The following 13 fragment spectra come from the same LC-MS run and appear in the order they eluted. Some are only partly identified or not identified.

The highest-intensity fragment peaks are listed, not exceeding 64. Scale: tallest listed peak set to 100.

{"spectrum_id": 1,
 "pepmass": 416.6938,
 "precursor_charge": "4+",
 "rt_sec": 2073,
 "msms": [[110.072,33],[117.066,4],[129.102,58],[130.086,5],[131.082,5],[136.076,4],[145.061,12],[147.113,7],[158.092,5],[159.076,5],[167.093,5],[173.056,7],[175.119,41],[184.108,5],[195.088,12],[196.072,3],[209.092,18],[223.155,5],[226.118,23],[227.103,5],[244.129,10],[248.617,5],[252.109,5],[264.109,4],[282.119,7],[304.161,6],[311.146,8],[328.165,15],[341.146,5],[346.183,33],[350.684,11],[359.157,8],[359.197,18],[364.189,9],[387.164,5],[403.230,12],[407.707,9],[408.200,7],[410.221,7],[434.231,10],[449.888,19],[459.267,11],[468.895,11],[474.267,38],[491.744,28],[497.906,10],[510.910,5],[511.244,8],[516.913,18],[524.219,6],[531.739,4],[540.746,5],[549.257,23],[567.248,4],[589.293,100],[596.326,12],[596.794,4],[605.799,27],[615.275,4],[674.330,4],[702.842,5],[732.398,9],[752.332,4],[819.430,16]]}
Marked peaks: 175.119 y1, 346.183 y3, 459.267 y4, 596.326 y5, 434.231 y7++, 491.744 y8++, 328.165 y8+++, 549.257 y9++, 605.799 y10++, 674.330 y11++, 449.888 y11+++, 702.842 y12++, 468.895 y12+++, 497.906 y13+++, 516.913 y14+++, 173.056 b2, 567.248 b6, 158.092 y1-NH3, 540.746 y9-NH3++, 596.794 y10-H2O++, 145.061 a2, 167.093 GH-CO internal, 195.088 GH internal, 264.109 SGH-H2O internal, 282.119 SGH internal, 387.164 DDR internal, 524.219 DRDH internal, 110.072 H immonium
Proposed sequence: N[+0.9840]GSGHIDDRDHLGNR 0.98
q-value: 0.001

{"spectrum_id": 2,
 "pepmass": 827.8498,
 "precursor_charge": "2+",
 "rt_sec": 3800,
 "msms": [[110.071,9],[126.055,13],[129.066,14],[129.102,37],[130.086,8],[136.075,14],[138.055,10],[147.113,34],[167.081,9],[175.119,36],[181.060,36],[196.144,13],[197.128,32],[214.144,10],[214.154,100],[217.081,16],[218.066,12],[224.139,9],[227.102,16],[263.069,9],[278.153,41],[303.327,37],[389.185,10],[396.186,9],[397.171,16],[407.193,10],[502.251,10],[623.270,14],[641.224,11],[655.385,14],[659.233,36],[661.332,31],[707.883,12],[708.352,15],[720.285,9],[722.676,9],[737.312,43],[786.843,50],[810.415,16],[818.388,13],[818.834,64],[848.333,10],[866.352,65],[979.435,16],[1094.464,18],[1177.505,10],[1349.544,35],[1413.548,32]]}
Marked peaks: no ion series assigned
Proposed sequence: unidentified

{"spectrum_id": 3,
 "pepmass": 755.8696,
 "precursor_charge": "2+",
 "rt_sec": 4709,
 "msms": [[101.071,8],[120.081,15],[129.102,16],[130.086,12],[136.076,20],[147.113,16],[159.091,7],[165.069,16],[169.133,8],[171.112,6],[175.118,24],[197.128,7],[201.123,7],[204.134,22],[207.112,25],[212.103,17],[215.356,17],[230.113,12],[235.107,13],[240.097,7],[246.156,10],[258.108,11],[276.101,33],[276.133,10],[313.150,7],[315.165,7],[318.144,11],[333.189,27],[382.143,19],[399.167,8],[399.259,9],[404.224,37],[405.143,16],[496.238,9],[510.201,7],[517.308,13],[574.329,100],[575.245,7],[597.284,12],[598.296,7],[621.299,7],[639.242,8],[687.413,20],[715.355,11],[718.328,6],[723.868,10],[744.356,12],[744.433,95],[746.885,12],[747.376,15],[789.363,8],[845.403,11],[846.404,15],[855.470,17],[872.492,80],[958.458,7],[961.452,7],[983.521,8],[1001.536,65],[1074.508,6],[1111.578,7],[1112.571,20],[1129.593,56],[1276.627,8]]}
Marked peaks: no ion series assigned
Proposed sequence: no confident match

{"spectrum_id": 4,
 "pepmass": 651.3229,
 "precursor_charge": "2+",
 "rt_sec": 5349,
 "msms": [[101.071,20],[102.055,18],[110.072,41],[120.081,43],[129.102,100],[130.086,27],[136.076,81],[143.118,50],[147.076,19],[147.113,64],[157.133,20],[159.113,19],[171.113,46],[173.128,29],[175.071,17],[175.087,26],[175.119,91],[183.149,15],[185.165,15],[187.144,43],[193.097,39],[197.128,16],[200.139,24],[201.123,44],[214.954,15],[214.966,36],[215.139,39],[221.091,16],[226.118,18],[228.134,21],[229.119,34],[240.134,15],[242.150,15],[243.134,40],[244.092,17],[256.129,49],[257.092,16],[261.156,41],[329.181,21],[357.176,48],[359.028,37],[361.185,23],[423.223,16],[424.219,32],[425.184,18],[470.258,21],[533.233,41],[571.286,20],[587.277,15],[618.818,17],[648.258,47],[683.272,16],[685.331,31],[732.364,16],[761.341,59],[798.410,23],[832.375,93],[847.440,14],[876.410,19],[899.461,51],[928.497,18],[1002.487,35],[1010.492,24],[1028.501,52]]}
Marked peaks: no ion series assigned
Proposed sequence: unknown

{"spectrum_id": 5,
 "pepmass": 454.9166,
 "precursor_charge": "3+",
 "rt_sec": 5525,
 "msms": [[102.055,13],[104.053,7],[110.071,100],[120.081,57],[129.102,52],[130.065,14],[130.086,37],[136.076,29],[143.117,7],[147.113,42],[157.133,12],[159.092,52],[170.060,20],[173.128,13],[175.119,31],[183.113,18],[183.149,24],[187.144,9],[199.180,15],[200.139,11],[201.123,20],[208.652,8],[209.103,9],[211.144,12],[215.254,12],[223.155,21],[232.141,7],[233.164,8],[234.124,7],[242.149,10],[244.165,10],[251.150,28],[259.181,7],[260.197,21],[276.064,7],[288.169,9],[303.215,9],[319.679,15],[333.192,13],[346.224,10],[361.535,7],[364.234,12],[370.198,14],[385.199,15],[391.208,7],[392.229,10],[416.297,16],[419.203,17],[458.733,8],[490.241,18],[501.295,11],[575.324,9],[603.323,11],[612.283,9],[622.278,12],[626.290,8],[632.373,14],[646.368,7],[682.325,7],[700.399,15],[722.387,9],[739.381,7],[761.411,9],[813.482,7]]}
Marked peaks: 147.113 y1, 333.192 y2, 251.150 b2, 364.234 b3, 501.295 b4, 319.679 b5++, 385.199 b6++, 458.733 b7++, 129.102 y1-H2O, 130.086 y1-NH3, 346.224 b3-H2O, 223.155 a2, 104.053 M immonium, 110.071 H immonium, 120.081 F immonium, 159.092 W immonium
Proposed sequence: HILHHMFIWK with an M+1 precursor 0.99
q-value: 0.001

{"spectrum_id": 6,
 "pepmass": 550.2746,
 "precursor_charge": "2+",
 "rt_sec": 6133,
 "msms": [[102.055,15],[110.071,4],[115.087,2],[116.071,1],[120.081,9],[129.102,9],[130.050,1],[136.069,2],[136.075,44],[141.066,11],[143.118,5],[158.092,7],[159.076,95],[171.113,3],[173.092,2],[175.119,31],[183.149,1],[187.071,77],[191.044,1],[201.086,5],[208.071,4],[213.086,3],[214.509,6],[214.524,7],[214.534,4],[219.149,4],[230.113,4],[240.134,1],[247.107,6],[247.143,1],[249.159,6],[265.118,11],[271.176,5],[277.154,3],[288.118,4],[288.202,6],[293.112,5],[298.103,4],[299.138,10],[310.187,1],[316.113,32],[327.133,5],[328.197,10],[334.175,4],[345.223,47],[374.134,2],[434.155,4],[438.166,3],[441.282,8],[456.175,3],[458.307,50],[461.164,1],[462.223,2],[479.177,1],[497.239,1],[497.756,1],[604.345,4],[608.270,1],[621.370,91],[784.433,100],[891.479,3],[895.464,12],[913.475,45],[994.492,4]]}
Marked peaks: no ion series assigned
Proposed sequence: not identified

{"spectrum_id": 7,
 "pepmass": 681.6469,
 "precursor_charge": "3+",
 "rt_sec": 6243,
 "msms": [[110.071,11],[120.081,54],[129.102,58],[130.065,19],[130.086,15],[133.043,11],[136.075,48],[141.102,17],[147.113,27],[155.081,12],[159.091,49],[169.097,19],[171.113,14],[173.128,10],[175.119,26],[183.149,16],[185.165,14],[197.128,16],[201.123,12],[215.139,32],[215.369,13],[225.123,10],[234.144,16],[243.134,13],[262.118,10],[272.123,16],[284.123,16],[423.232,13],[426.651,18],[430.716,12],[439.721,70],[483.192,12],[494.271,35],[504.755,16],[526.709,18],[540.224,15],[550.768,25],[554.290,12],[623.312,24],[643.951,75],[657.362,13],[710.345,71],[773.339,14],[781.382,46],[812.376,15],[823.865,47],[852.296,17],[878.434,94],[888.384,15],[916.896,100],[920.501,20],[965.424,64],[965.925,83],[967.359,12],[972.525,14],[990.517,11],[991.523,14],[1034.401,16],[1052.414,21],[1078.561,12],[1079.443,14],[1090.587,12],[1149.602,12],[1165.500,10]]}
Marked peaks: 175.119 y1, 423.232 y3, 494.271 y4, 623.312 y5, 710.345 y6, 781.382 y7, 878.434 y8, 439.721 y8++, 773.339 y14++, 823.865 y15++, 888.384 y16++, 916.896 y17++, 965.424 y18++, 643.951 y18+++, 1165.500 b11, 430.716 y8-H2O++, 183.149 a2, 141.102 PA-CO internal, 155.081 PG internal, 169.097 PA internal, 173.128 LS-CO internal, 201.123 LS internal, 284.123 PGE internal, 120.081 F immonium, 965.925 y18++ isotope
Proposed sequence: IPGETNTDDLSPASEAFTR + a sodium ion in place of a proton (+21.982 Da) (site open) 0.55; alternatively IPGETNTDDSLPASEAFTR, carrying a sodium ion in place of a proton (+21.982 Da) at an undetermined site 0.35
The peaks leave doubt about the order of one residue pair.

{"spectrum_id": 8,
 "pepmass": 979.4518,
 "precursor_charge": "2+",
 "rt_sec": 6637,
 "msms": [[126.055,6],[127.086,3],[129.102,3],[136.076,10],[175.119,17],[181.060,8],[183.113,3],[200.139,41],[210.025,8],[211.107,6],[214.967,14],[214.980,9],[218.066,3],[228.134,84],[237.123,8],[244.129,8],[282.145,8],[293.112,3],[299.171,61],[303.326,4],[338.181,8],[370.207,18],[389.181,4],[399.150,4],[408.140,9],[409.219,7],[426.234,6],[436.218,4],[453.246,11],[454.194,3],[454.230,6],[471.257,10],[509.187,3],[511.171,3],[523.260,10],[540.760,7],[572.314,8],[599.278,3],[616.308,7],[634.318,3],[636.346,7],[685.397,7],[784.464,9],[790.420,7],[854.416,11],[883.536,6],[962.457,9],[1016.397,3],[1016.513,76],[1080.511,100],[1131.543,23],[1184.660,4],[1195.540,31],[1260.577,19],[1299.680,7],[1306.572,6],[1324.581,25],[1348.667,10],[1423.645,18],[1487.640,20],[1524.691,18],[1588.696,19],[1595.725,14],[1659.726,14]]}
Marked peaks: 175.119 y1, 572.314 y6, 685.397 y7, 784.464 y8, 883.536 y9, 1184.660 y12, 1299.680 y13, 399.150 b4, 1487.640 b14, 127.086 a2
Proposed sequence: GPEDMEDSDVVVITAGAPR 0.75

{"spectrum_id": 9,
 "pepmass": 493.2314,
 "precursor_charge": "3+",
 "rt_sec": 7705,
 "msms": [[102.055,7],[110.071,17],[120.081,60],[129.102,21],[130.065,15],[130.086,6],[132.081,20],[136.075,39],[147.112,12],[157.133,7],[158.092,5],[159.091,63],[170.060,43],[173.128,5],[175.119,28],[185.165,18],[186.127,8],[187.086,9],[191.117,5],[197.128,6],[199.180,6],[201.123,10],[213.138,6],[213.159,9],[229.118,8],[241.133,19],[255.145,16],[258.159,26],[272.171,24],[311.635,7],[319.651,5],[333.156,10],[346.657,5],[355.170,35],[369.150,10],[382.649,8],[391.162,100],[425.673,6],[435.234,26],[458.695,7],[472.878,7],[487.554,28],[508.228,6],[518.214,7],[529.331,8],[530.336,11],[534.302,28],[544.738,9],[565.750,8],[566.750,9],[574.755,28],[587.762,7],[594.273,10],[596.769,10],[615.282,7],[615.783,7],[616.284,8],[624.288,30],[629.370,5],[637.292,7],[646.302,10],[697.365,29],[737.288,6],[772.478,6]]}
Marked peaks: 175.119 y1, 272.171 y2, 435.234 y3, 534.302 y4, 697.365 y5, 425.673 y6++, 596.769 y10++, 646.302 y11++, 158.092 y1-NH3, 255.145 y2-NH3, 587.762 y10-H2O++, 637.292 y11-H2O++, 258.159 a2, 487.554 precursor-NH3+++, 136.075 Y immonium, 159.091 W immonium
Proposed sequence: WVLAGTDYVYPR plus a calcium ion in place of two protons (+37.947 Da), site not determined 0.90

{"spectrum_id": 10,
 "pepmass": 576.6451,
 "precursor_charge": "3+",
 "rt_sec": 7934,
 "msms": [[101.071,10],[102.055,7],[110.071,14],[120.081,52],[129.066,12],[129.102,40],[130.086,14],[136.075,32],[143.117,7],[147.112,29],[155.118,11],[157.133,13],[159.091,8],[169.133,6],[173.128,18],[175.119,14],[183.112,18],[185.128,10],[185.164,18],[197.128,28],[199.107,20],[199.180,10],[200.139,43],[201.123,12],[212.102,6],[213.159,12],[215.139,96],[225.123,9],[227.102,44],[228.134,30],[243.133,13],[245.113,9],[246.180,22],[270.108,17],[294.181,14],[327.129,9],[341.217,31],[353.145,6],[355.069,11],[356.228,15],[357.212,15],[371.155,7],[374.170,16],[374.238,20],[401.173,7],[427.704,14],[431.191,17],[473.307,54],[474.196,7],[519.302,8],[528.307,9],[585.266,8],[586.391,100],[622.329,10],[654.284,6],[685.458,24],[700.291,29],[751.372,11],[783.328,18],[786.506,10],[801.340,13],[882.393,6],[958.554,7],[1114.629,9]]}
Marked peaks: no ion series assigned
Proposed sequence: no confident match

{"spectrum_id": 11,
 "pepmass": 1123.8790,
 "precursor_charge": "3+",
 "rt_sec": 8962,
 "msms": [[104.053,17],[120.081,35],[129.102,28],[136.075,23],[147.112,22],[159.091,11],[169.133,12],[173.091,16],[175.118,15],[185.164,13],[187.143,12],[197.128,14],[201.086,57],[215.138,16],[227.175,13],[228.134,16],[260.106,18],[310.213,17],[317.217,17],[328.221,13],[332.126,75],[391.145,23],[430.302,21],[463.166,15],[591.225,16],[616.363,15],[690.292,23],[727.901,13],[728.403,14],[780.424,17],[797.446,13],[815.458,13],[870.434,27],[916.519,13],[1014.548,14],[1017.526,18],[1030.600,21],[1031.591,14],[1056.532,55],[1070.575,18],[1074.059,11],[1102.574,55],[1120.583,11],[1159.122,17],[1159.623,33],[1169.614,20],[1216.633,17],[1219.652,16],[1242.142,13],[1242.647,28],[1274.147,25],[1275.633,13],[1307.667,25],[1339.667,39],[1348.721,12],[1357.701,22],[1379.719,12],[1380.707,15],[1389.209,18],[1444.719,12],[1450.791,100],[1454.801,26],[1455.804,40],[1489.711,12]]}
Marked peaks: 147.112 y1, 317.217 y3, 430.302 y4, 616.363 y6, 815.458 y8, 1014.548 y10, 1379.719 y13, 1017.526 y19++, 1074.059 y20++, 1102.574 y21++, 1159.122 y22++, 1216.633 y23++, 1274.147 y24++, 1339.667 y25++, 1389.209 y26++, 201.086 b2, 332.126 b3, 463.166 b4, 591.225 b5, 690.292 b6, 129.102 y1-H2O, 797.446 y8-H2O, 1070.575 y21-CH4SO++, 1242.142 y24-CH4SO++, 1307.667 y25-CH4SO++, 1444.719 y27-NH3++, 173.091 a2, 187.143 LT-CO internal, 197.128 LT-H2O internal, 215.138 LT internal, 228.134 QV internal, 260.106 MQ internal, 391.145 MMQ internal, 104.053 M immonium, 1159.623 y22++ isotope, 1242.647 y24-CH4SO++ isotope
Proposed sequence: AEMMQVMDDIGLTVM[+15.9949]LGHHEVAQAQGEIGIK with an M+2 precursor 0.99
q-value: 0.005

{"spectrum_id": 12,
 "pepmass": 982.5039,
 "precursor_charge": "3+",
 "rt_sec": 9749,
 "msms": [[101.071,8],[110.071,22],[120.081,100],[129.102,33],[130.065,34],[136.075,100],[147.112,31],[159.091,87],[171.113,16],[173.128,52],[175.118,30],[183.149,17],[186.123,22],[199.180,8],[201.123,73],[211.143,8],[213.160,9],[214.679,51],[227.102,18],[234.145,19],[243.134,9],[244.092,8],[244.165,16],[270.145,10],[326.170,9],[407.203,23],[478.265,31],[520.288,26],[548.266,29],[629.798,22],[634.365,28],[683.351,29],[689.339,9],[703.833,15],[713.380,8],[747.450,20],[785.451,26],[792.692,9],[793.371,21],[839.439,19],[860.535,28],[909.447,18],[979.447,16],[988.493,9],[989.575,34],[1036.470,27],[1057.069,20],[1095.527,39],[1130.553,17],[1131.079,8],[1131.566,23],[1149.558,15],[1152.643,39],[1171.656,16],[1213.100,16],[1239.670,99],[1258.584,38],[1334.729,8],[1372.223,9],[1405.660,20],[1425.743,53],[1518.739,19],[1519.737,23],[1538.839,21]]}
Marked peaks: 147.112 y1, 234.145 y2, 478.265 y4, 634.365 y5, 747.450 y6, 860.535 y7, 989.575 y8, 1152.643 y9, 1239.670 y10, 1425.743 y11, 713.380 y11++, 1538.839 y12, 1131.079 y17++, 270.145 b3, 407.203 b4, 520.288 b5, 683.351 b6, 909.447 b8, 1095.527 b9, 548.266 b9++, 1258.584 b10, 629.798 b10++, 1405.660 b11, 1518.739 b12, 129.102 y1-H2O, 171.113 a2, 227.102 PE internal, 243.134 EI internal, 110.071 H immonium, 120.081 F immonium, 136.075 Y immonium, 159.091 W immonium, 1519.737 b12 isotope
Proposed sequence: TPAHIYPEWYFLWSYEILRPFSK with an M+2 precursor 0.99
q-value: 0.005

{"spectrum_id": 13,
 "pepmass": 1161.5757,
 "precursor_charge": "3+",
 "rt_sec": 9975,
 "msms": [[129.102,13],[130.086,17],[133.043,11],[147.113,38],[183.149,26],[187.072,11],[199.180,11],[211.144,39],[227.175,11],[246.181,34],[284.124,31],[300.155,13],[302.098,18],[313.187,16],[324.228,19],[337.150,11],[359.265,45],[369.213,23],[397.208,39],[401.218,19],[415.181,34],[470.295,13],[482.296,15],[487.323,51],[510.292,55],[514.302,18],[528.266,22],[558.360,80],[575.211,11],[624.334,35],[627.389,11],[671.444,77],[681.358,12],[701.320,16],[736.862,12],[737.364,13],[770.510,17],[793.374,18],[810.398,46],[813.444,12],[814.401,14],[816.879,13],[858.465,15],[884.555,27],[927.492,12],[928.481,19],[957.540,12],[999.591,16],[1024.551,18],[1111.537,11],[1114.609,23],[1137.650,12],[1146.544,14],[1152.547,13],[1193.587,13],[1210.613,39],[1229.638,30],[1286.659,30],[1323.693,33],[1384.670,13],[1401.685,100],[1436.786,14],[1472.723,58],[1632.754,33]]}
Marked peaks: 147.113 y1, 246.181 y2, 1401.685 y26++, 187.072 b2, 284.124 b3, 397.208 b4, 510.292 b5, 681.358 b7, 810.398 b8, 1111.537 b11, 1210.613 b12, 1323.693 b13, 1436.786 b14, 129.102 y1-H2O, 130.086 y1-NH3, 793.374 b8-NH3, 1193.587 b12-NH3, 369.213 a4, 482.296 a5, 300.155 LAD internal, 302.098 ADD internal, 313.187 LAQ internal, 324.228 PLI internal, 401.218 PFGV internal, 415.181 LADD internal, 514.302 PFGVI internal, 624.334 PLIGNE internal, 627.389 PFGVIL internal, 133.043 C(cam) immonium
Proposed sequence: GEPLIGNEPFGVILADDLC[+57.0215]VNGNADNVLAQMVK 0.90
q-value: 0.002

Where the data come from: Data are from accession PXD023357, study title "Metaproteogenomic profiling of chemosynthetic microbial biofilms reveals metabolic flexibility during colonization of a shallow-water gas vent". Digestion enzyme: trypsin.